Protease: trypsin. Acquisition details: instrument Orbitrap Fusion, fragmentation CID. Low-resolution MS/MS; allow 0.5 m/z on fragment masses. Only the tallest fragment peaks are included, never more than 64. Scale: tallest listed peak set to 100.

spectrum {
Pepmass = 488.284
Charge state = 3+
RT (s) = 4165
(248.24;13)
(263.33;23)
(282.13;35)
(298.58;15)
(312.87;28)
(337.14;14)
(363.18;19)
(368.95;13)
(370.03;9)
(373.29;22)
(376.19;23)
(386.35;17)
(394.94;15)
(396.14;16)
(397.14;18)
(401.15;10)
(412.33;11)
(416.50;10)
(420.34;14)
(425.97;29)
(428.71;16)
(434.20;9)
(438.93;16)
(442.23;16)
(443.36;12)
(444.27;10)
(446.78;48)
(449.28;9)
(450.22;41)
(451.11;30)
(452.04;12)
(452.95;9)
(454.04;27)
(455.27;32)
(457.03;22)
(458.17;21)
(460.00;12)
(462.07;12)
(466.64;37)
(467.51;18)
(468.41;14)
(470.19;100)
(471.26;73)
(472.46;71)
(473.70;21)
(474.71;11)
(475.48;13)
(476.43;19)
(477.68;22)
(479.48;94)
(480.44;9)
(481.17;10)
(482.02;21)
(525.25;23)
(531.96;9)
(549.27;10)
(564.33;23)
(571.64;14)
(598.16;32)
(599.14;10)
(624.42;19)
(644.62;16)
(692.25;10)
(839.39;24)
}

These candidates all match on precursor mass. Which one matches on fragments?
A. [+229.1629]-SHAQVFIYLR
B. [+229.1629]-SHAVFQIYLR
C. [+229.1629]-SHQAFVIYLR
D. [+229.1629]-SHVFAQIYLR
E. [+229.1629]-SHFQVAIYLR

The answer is B. Ion types: b and y; matched: 8 for A, 14 for B, 6 for C, 8 for D and 5 for E.

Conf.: 0.99
Peaks accounted for:
* 263.33 = b_3++
* 386.35 = b_5++
* 420.34 = y_6++
* 434.20 = y_3-NH3
* 450.22 = b_6++
* 470.19 = y_7++
* 525.25 = b_3
* 564.33 = y_4
* 692.25 = y_5
* 839.39 = y_6